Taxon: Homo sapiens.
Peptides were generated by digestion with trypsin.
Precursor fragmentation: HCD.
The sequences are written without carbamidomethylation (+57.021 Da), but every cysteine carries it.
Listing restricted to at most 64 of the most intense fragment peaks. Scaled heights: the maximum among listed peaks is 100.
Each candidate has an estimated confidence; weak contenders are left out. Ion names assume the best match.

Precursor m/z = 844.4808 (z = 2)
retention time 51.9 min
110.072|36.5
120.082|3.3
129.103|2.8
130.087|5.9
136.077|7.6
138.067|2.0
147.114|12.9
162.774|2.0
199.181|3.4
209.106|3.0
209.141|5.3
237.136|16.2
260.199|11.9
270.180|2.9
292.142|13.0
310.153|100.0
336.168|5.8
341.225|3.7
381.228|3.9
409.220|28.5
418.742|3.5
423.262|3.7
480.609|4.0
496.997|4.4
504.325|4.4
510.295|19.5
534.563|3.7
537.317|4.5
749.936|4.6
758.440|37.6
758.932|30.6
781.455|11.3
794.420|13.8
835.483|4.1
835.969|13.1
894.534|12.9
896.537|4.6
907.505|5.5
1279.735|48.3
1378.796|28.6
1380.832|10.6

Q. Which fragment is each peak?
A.
  147.11 y1 +K
  260.20 y2 +L
  423.26 y3 +Y
  510.30 y4 +S
  781.46 y7 +TAV
  894.53 y8 +L
  1279.74 y12
  1378.80 y13 +V
  758.44 y14++ +H
  310.15 b3 +TAH
  409.22 b4 +V
  794.42 b8
  907.51 b9 +L
  129.10 y1-H2O
  130.09 y1-NH3
  292.14 b3-H2O
  381.23 a4
  835.97 prec-NH3++
  209.11 int AH
  209.14 int HV-CO
  237.14 int HV
  110.07 imm. H
  136.08 imm. Y

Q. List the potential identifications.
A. TAHVGTNILTAVSYLK (prob. 99%)

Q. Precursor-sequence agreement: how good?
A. Referenced to the computed m/z of 844.4725, the error is +9.8 ppm.